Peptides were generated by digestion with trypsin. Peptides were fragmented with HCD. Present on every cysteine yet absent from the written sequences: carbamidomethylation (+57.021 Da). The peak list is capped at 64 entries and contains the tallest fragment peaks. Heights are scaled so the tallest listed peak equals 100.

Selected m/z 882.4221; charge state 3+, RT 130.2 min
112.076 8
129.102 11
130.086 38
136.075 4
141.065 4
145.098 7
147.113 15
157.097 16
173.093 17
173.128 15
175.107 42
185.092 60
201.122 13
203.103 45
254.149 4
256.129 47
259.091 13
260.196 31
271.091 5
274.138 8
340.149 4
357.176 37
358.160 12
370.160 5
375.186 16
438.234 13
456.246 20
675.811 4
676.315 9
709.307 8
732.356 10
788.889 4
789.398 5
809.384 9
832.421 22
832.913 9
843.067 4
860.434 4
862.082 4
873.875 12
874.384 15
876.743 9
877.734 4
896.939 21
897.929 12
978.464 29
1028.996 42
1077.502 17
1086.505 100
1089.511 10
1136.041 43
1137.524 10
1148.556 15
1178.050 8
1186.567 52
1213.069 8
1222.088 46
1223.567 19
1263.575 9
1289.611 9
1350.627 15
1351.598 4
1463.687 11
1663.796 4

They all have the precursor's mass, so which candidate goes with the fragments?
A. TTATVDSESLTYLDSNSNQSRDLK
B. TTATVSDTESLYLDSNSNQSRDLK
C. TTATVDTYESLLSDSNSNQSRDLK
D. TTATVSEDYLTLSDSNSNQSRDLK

C

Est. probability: 99%
Interpreted peaks: 147.113 is y1 +K | 260.196 is y2 +L | 1148.556 is y10 | 1263.575 is y11 +D | 1350.627 is y12 +S | 675.811 is y12++ | 1463.687 is y13 +L | 732.356 is y13++ | 788.889 is y14++ +L | 1663.796 is y15 +S | 832.421 is y15++ | 896.939 is y16++ +E | 978.464 is y17++ +Y | 1028.996 is y18++ +T | 1086.505 is y19++ +D | 1186.567 is y21++ +TV | 1222.088 is y22++ +A | 203.103 is b2 +TT | 274.138 is b3 +A | 375.186 is b4 +T | 1136.041 is b21++ | 129.102 is y1-H2O | 130.086 is y1-NH3 | 1077.502 is y19-H2O++ | 1178.050 is y21-NH3++ | 1213.069 is y22-H2O++ | 185.092 is b2-H2O | 256.129 is b3-H2O | 357.176 is b4-H2O | 456.246 is b5-H2O | 175.107 is a2 | 876.743 is parent-NH3+++ | 145.098 is int(TA-CO) | 173.093 is int(TA) | 173.128 is int(TV-CO) | 201.122 is int(TV) | 136.075 is imm. Y